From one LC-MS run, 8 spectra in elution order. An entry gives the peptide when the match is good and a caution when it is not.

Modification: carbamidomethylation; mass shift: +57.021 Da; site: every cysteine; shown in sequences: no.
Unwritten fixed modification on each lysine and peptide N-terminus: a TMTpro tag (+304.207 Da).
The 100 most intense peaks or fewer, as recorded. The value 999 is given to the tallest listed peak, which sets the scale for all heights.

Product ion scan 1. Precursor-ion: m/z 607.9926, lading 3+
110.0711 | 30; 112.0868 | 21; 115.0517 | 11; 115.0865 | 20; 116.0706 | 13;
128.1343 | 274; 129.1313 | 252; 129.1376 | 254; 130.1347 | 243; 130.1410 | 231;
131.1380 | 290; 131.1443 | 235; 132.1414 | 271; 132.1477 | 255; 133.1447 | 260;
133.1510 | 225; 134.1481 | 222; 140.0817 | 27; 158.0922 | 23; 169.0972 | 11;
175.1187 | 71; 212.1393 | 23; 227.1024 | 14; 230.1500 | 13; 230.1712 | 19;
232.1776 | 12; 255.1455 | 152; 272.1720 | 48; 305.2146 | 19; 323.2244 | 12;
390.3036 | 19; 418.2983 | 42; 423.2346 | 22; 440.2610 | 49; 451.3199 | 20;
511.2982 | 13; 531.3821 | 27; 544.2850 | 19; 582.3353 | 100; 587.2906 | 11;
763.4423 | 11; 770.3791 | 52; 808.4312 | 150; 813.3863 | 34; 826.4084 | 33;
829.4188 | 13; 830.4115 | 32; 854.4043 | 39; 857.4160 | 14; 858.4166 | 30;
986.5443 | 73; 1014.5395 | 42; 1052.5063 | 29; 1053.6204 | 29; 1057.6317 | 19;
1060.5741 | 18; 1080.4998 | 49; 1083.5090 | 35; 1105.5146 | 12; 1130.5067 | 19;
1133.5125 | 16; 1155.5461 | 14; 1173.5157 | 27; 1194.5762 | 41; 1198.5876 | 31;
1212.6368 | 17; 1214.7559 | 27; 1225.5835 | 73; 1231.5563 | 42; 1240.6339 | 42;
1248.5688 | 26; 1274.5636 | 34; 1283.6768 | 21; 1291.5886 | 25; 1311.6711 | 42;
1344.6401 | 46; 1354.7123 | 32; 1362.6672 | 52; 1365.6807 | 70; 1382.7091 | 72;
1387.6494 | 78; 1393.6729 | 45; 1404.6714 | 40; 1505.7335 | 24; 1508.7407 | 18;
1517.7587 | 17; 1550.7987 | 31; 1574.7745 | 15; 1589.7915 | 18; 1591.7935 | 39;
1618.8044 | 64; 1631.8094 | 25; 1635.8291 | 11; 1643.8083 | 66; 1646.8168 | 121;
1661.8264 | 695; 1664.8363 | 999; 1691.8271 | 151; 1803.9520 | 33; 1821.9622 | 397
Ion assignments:
1821.9622: precursor+
131.1380: reporter
128.1343: reporter
132.1414: reporter
133.1447: reporter
132.1477: reporter
129.1376: reporter
129.1313: reporter
130.1347: reporter
131.1443: reporter
130.1410: reporter
133.1510: reporter
134.1481: reporter
255.1455: y2-NH3+
808.4312: y8+
582.3353: y6+
1387.6494: y14-NH3+
986.5443: a7+
1382.7091: b11+
175.1187: y1+
440.2610: y4+
272.1720: y2+
1311.6711: b10+
418.2983: b1+
1240.6339: b9+
1014.5395: b7+
1404.6714: y14+
1274.5636: y13-NH3+
1354.7123: a11+
1550.7987: b13+
531.3821: b2+
1173.5157: y12-NH3+
1291.5886: y13+
158.0922: y1-NH3+
423.2346: y4-NH3+
1283.6768: a10+
112.0868: imm R-NH3
305.2146: intact tag
390.3036: a1+
1212.6368: a9+
1133.5125: y11+
511.2982: y5+
Peptide candidates: {"ILTGSSEPEAAPAPR plus a sodium ion in place of a proton (+21.982 Da), site not determined": 0.90}
Organism: Rattus norvegicus

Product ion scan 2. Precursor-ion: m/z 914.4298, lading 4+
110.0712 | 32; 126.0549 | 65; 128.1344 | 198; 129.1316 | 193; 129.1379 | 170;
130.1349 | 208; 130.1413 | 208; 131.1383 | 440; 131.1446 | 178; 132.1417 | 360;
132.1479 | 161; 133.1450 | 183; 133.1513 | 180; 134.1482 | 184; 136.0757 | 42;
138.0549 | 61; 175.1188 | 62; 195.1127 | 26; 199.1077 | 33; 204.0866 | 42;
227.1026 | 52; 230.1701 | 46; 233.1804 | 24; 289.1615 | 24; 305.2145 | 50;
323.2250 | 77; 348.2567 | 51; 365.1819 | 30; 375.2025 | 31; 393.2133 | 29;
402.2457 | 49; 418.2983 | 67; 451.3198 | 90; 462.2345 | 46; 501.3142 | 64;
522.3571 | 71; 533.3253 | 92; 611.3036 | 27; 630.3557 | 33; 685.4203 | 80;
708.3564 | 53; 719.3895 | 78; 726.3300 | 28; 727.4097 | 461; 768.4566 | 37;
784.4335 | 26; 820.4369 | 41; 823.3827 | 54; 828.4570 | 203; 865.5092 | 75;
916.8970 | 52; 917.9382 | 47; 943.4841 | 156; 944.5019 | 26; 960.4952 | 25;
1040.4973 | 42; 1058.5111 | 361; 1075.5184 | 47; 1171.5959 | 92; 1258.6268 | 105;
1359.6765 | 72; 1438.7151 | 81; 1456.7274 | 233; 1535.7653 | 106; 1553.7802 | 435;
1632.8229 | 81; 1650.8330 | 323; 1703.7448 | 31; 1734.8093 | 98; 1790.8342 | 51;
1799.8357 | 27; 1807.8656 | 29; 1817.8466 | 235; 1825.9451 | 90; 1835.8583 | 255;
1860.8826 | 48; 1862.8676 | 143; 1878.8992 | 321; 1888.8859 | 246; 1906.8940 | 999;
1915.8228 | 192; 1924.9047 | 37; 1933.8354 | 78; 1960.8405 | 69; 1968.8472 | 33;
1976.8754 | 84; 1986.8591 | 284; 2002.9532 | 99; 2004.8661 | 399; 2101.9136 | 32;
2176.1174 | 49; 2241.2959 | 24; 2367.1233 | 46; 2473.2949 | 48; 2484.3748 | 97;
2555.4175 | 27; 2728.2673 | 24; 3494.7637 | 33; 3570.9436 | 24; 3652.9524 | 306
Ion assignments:
1906.8940: b16-H3PO4+
727.4097: y6+
131.1383: reporter
1553.7802: y14+
2004.8661: b16+
1058.5111: y9+
132.1417: reporter
1650.8330: y15+
1986.8591: b16-H2O+
1835.8583: b15-H3PO4+
1456.7274: y13+
130.1349: reporter
130.1413: reporter
828.4570: y7+
128.1344: reporter
129.1316: reporter
1915.8228: b15-H2O+
134.1482: reporter
133.1450: reporter
133.1513: reporter
131.1446: reporter
129.1379: reporter
132.1479: reporter
943.4841: y8+
1535.7653: y14-H2O+
1258.6268: y11+
1734.8093: b14-H3PO4+
533.3253: b2+
1171.5959: y10+
1976.8754: a16+
1632.8229: y15-H2O+
1438.7151: y13-H2O+
1933.8354: b15+
719.3895: b4+
1359.6765: y12+
418.2983: b1+
501.3142: y4+
175.1188: y1+
227.1026: PE internal
916.8970: b14++
305.2145: intact tag
402.2457: y3+
1075.5184: b8-H3PO4+
1040.4973: y9-H2O+
820.4369: b5+
199.1077: PT internal
630.3557: y5+
2101.9136: b17+
1703.7448: b13+
393.2133: PPPT internal
611.3036: PPTSID internal
195.1127: PP internal
960.4952: b7-H3PO4+
289.1615: y2+
Peptide candidates: {"LDGETAS(+79.97)DSESRAETAPPPTSIDDTPEVLNR": 0.60, "LDGETASDS(+79.97)ESRAETAPPPTSIDDTPEVLNR": 0.30, "LDGETASDSES(+79.97)RAETAPPPTSIDDTPEVLNR": 0.10}
The doubt is over which residue is modified.
Organism: Rattus norvegicus

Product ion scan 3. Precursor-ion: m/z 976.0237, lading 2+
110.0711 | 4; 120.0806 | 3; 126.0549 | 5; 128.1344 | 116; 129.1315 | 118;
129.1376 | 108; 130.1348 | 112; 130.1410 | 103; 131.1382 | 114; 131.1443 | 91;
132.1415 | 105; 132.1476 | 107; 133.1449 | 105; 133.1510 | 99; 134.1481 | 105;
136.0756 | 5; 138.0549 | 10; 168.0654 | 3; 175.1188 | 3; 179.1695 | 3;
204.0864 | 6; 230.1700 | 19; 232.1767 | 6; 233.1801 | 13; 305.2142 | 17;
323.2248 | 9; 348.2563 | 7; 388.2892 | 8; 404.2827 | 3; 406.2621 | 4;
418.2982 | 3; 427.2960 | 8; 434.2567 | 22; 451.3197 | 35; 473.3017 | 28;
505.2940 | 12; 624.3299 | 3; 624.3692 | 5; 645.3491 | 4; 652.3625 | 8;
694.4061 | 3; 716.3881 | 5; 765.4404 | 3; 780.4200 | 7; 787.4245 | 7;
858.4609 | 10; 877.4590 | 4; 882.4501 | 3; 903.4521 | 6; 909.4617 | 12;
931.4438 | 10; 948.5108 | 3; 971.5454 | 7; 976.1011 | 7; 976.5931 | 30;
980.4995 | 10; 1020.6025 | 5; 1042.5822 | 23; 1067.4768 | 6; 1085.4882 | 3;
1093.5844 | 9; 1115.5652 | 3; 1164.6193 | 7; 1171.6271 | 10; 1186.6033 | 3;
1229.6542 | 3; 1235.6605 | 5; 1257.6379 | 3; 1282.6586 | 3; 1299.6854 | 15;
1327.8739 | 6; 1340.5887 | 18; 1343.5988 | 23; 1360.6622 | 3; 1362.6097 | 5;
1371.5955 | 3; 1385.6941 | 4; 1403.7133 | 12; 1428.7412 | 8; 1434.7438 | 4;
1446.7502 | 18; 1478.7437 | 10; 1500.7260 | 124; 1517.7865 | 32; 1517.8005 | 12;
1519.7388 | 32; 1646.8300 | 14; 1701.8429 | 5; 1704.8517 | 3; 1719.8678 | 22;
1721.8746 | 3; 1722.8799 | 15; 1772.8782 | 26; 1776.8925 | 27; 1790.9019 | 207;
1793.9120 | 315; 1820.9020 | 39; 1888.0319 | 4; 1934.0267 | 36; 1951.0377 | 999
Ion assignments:
1951.0377: precursor+
1500.7260: b12+
129.1315: reporter
128.1344: reporter
131.1382: reporter
130.1348: reporter
129.1376: reporter
132.1476: reporter
133.1449: reporter
132.1415: reporter
134.1481: reporter
130.1410: reporter
133.1510: reporter
131.1443: reporter
451.3197: y1+
1517.7865: y12+
1042.5822: y8+
434.2567: b1+
1446.7502: y11+
305.2142: intact tag
1299.6854: y10+
909.4617: b5+
505.2940: b2+
1171.6271: y9+
858.4609: y6+
980.4995: b6+
1093.5844: b7+
1428.7412: y11-H2O+
652.3625: b3+
780.4200: b4+
971.5454: y7+
787.4245: y5+
1164.6193: b8+
716.3881: y4+
1235.6605: b9+
624.3692: a3+
406.2621: a1+
645.3491: y3+
1282.6586: y10-NH3+
120.0806: imm F
Peptide candidates: {"EAFQEALAAAGDK with a sodium ion in place of a proton (+21.982 Da); the site is not settled": 0.40}

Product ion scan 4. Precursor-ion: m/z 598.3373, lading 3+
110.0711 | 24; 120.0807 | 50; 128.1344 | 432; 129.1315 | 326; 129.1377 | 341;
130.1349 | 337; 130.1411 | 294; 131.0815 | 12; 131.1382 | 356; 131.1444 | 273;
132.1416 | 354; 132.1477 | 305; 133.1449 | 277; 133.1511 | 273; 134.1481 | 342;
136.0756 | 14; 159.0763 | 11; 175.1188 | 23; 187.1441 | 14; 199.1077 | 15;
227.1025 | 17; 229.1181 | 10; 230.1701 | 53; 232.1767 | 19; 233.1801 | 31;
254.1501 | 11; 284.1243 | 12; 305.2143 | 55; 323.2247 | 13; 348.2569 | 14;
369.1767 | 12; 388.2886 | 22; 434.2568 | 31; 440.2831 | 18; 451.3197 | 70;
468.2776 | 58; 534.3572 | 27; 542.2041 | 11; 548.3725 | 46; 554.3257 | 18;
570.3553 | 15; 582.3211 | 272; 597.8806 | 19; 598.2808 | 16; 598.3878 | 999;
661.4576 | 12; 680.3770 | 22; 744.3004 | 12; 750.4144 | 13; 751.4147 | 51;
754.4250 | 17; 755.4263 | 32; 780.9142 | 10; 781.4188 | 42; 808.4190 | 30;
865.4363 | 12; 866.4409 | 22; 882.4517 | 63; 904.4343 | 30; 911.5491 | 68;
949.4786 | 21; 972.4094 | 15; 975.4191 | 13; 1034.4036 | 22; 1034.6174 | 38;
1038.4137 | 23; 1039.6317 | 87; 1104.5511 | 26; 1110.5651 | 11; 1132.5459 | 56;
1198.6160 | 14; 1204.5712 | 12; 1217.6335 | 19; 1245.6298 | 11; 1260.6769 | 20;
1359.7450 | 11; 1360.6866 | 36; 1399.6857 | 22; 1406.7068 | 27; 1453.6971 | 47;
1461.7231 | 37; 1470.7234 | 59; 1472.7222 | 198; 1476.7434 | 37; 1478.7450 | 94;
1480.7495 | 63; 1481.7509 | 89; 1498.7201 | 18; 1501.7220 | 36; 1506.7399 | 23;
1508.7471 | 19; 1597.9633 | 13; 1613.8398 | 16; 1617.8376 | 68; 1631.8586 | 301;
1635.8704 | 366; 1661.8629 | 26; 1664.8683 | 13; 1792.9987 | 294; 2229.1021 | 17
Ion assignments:
128.1344: reporter
131.1382: reporter
132.1416: reporter
134.1481: reporter
129.1377: reporter
130.1349: reporter
129.1315: reporter
132.1477: reporter
130.1411: reporter
1792.9987: precursor+
133.1449: reporter
131.1444: reporter
133.1511: reporter
451.3197: y1+
911.5491: y5+
882.4517: b5+
1132.5459: b7+
305.2143: intact tag
120.0807: imm F
548.3725: y2+
434.2568: b1+
1104.5511: a7+
680.3770: y9++
1260.6769: y8+
1217.6335: a8+
661.4576: y3+
1359.7450: y9+
1245.6298: b8+
Peptide candidates: {"EVSFDVELPK plus a sodium ion in place of a proton (+21.982 Da), site not determined": 0.40}

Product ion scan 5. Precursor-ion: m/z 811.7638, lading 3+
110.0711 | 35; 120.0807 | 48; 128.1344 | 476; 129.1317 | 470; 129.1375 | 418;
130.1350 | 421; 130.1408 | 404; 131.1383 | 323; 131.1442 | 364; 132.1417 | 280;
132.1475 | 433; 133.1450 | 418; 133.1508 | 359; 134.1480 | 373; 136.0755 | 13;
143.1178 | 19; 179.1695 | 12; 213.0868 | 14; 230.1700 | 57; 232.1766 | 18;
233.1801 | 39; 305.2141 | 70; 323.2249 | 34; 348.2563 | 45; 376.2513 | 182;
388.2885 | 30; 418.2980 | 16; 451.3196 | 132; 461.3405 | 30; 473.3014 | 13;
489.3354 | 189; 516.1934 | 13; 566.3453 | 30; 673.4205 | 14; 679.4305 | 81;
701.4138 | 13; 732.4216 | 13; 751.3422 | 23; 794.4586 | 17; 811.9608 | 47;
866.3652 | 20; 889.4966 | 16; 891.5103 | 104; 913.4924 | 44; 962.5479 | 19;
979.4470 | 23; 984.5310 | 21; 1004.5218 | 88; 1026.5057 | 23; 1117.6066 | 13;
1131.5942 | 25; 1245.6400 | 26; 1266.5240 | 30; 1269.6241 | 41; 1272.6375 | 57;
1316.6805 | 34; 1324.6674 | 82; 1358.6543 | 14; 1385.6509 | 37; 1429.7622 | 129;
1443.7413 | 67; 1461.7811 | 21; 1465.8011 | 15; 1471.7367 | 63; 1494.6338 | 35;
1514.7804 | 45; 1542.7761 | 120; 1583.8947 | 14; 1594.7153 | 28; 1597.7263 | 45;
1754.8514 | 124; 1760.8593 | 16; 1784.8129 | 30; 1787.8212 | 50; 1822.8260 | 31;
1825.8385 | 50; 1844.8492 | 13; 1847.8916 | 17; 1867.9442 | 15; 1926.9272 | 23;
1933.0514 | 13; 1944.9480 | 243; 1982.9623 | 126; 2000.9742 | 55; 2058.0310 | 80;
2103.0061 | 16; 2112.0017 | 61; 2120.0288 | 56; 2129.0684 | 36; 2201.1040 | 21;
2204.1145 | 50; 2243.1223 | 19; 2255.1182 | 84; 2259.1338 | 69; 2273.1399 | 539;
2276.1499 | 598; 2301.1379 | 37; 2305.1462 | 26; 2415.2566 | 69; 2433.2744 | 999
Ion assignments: none made
Peptide candidates: unknown

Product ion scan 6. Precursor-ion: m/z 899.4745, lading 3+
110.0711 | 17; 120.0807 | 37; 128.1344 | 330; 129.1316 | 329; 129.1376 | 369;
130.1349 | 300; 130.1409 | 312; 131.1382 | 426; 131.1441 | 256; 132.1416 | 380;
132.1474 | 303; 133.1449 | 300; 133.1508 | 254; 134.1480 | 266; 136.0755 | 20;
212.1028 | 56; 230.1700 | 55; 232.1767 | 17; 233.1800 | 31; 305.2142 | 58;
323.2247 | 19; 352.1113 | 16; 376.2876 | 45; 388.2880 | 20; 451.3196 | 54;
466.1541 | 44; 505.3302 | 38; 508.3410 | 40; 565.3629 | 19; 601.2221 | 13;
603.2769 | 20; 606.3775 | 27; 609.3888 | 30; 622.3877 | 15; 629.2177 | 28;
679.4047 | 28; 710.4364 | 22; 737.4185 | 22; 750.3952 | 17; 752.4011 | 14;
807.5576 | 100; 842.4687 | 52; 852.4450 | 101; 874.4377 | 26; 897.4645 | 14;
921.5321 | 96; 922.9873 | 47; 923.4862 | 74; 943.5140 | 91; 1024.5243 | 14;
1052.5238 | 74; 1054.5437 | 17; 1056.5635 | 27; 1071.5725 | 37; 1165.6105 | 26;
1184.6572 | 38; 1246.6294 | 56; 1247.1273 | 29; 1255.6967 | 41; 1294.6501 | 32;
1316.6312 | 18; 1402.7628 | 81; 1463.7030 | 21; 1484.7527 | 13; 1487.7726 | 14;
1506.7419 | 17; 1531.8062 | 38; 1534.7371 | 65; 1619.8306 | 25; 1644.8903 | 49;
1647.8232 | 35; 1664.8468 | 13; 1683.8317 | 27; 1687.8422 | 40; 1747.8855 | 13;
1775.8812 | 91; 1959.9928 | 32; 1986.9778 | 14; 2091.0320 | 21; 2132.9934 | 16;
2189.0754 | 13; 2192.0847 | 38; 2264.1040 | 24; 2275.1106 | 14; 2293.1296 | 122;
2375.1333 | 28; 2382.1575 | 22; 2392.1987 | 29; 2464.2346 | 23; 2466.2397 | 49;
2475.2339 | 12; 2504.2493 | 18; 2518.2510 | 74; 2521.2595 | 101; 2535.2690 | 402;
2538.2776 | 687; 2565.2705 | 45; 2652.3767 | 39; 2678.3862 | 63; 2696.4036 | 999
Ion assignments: none made
Peptide candidates: unknown

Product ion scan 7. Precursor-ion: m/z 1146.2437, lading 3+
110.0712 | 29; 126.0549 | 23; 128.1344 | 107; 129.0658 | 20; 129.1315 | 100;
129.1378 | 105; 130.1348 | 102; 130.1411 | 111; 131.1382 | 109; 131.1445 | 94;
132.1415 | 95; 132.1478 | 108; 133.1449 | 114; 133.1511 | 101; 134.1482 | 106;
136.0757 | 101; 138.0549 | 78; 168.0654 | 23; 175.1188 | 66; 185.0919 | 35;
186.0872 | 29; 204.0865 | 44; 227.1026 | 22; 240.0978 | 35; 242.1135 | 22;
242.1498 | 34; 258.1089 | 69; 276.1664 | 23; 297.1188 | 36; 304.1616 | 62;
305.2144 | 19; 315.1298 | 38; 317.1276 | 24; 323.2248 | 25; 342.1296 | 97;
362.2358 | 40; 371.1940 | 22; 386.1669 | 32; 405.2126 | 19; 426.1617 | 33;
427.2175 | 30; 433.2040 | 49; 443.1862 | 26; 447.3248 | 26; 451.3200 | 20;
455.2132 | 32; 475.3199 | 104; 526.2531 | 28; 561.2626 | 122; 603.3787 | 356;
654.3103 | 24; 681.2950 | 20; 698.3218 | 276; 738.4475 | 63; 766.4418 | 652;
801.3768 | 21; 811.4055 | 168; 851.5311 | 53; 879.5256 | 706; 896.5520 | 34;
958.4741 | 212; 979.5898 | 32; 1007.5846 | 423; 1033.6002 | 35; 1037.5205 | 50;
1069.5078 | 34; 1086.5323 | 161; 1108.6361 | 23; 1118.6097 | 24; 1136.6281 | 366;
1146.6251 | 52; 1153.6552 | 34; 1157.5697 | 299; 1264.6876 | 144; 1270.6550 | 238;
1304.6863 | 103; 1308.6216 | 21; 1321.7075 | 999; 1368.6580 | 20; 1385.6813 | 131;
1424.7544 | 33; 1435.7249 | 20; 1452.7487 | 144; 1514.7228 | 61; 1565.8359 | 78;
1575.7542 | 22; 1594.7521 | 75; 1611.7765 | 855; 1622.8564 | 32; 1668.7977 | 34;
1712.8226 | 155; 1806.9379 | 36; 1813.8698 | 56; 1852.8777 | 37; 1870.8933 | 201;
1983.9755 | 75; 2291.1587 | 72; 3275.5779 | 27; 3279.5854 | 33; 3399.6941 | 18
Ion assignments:
1321.7075: b9+
1611.7765: y13+
879.5256: b5+
766.4418: b4+
1007.5846: b6+
1136.6281: b7+
603.3787: b3+
1157.5697: y9+
698.3218: y5+
1270.6550: y10+
958.4741: y7+
1870.8933: y16+
811.4055: y6+
1086.5323: y8+
1712.8226: y14+
1452.7487: b10+
1264.6876: b8+
1385.6813: y11+
561.2626: y4+
133.1449: reporter
130.1411: reporter
131.1382: reporter
132.1478: reporter
128.1344: reporter
134.1482: reporter
129.1378: reporter
475.3199: b2+
1304.6863: b9-NH3+
130.1348: reporter
133.1511: reporter
136.0757: imm Y
129.1315: reporter
342.1296: PED internal
132.1415: reporter
131.1445: reporter
1565.8359: b11+
1594.7521: y13-NH3+
1983.9755: y17+
258.1089: QE internal
175.1188: y1+
738.4475: a4+
304.1616: y2+
1514.7228: y12+
1813.8698: y15+
851.5311: a5+
433.2040: y3+
362.2358: b1+
315.1298: EQG internal
1852.8777: y16-H2O+
1806.9379: b14-H2O+
297.1188: EQG-H2O internal
240.0978: QE-H2O internal
1069.5078: y8-NH3+
242.1498: IQ internal
1424.7544: a10+
1622.8564: b12+
455.2132: PEDI internal
386.1669: QEQ internal
979.5898: a6+
186.0872: QG internal
110.0712: imm H
526.2531: PEDIA internal
447.3248: a2+
443.1862: QEQG internal
654.3103: PEDIAQ internal
1118.6097: b7-H2O+
317.1276: QGM internal
1108.6361: a7+
371.1940: LQE internal
227.1026: PE internal
1435.7249: b10-NH3+
1368.6580: y11-NH3+
681.2950: y5-NH3+
305.2144: intact tag
405.2126: IQY internal
Peptide candidates: {"GIQYLQEQGMLGTTPEDIAQFLHQEER via the M+1 peak": 0.99}
PTMs: only the fixed ones

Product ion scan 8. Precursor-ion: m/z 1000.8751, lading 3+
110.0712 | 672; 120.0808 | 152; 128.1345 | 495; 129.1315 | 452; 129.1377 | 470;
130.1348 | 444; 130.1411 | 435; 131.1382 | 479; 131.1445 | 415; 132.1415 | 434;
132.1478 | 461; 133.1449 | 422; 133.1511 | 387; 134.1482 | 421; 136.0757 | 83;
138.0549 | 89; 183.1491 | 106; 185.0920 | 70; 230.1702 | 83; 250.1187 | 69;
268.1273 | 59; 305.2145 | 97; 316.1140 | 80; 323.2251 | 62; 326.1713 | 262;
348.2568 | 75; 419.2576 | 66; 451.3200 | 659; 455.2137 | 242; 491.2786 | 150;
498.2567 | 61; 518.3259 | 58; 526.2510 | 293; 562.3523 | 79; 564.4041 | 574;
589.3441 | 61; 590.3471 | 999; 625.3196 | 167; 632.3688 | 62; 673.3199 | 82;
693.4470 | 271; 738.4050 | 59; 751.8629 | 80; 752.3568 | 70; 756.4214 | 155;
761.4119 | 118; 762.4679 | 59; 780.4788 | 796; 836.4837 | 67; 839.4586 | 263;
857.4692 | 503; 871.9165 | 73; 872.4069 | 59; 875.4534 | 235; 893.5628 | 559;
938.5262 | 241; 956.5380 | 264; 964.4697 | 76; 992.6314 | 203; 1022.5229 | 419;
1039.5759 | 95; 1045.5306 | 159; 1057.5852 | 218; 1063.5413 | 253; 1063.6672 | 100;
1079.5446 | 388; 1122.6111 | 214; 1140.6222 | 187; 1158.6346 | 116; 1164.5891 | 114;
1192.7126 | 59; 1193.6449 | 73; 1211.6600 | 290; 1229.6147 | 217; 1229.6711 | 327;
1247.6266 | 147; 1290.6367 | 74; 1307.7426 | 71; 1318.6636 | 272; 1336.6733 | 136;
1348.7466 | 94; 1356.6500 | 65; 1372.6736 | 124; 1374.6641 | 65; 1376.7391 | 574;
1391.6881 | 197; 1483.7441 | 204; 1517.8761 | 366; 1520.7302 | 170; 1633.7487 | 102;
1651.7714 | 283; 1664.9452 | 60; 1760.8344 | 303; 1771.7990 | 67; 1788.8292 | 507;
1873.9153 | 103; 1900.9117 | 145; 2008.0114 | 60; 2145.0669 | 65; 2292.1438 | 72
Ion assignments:
590.3471: b3+
780.4788: y4+
451.3200: y1+
564.4041: y2+
893.5628: y5+
128.1345: reporter
131.1382: reporter
129.1377: reporter
132.1478: reporter
129.1315: reporter
130.1348: reporter
130.1411: reporter
132.1415: reporter
133.1449: reporter
134.1482: reporter
131.1445: reporter
133.1511: reporter
1517.8761: y11+
526.2510: PLDEA internal
1318.6636: b10-H2O+
693.4470: y3+
326.1713: PLD internal
1063.5413: b7+
455.2137: PLDE internal
1483.7441: b11+
992.6314: y6+
625.3196: PLDEAV internal
1045.5306: b7-H2O+
120.0808: imm F
491.2786: b2+
1247.6266: b9-H2O+
1336.6733: b10+
1164.5891: b8+
1063.6672: y7+
305.2145: intact tag
316.1140: DEA internal
562.3523: a3+
964.4697: b6+
1307.7426: y9+
1664.9452: y12+
1192.7126: y8+
762.4679: y4-H2O+
Peptide candidates: {"GEVP(+15.99)CTVTTAFPLDEAVLSELK": 0.65}

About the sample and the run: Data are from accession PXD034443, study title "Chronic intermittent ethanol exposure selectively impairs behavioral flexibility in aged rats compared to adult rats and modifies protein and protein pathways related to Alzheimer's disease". The sample was taken from Rattus norvegicus. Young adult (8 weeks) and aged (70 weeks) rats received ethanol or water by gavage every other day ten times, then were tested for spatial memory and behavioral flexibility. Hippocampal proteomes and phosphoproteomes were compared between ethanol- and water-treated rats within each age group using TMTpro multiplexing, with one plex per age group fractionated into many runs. Recorded for this sample: material: hippocampus; time: aged (70 weeks old at start); tmt mix: ethanol gavage and water gavage rats; fraction: 24. Protease for the digest: trypsin. Instrument for these spectra: Q Exactive HF.